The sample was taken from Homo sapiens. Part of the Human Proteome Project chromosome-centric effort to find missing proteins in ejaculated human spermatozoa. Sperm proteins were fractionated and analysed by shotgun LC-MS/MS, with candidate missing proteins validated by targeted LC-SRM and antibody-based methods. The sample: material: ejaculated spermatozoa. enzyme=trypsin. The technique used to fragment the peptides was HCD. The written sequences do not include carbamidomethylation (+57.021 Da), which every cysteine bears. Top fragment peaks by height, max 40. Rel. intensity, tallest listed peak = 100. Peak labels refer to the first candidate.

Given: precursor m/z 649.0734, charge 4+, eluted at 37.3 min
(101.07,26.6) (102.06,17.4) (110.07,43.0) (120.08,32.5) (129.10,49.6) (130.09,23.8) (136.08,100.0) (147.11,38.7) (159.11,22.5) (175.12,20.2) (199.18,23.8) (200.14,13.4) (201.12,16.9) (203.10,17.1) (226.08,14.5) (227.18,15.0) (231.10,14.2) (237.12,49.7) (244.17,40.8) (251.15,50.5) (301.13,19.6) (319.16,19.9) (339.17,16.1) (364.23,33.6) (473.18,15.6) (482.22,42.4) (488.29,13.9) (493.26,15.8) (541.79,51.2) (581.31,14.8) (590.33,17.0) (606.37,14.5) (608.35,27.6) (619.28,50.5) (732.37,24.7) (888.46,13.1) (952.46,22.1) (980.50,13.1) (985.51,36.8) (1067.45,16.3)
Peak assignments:
- a1+, 101.07
- immonium E, 102.06
- immonium H, 110.07
- y1-H2O+, 129.10
- y1-NH3+, 130.09
- immonium Y, 136.08
- y1+, 147.11
- internal LL-CO, 199.18
- internal LS, 201.12
- internal TE-CO, 203.10
- b2-NH3+, 226.08
- internal LL, 227.18
- internal TE, 231.10
- internal IH, 251.15
- internal HY, 301.13
- y3+, 319.16
- b3-NH3+, 339.17
- internal HYGD, 473.18
- y4+, 482.22
- b10-H2O++, 590.33
- b5-NH3+, 608.35
- y5+, 619.28
- y6+, 732.37
- y8+, 952.46
- b8-NH3+, 980.50
Best hit: QNLLRPM[+15.9949]QLSVTEDGYIHYGDK
Confidence in the match: 90%
Mods: oxidation on M7
Precursor mass error: +0.1 ppm
Matched intensity: 65%
Observed mass: 2592.264 Da